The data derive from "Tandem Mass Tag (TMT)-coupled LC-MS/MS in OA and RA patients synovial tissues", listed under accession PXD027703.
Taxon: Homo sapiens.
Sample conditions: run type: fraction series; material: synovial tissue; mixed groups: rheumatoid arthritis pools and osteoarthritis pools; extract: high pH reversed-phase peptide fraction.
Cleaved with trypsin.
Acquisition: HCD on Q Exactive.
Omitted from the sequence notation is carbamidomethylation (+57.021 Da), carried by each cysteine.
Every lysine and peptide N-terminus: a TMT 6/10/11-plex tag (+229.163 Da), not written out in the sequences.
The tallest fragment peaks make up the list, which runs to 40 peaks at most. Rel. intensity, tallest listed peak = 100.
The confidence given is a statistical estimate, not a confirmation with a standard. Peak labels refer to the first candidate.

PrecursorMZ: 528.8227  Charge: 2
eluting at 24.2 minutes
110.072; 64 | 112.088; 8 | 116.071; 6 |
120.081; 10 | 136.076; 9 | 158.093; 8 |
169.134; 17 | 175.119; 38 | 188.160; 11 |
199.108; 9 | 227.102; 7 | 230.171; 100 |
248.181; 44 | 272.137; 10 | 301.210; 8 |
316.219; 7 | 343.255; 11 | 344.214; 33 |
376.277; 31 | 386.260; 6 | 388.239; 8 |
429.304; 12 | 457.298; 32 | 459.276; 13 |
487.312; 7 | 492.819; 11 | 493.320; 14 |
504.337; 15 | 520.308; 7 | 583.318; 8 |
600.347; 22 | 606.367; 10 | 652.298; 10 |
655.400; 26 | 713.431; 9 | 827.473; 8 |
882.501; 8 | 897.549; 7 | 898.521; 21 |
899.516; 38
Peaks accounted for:
112.088	imm R-NH3
158.093	y1-NH3
175.119	y1
230.171	tag ion
272.137	y2-NH3
316.219	a1
344.214	b1
429.304	a2
457.298	b2
520.308	precursor-NH3^2
583.318	y5-NH3
600.347	y5
655.400	b4
713.431	y6
Peptide call: NLPTINR - low, 50% or NIPTLNR - low, 50%
Neutral mass: 1055.631 Da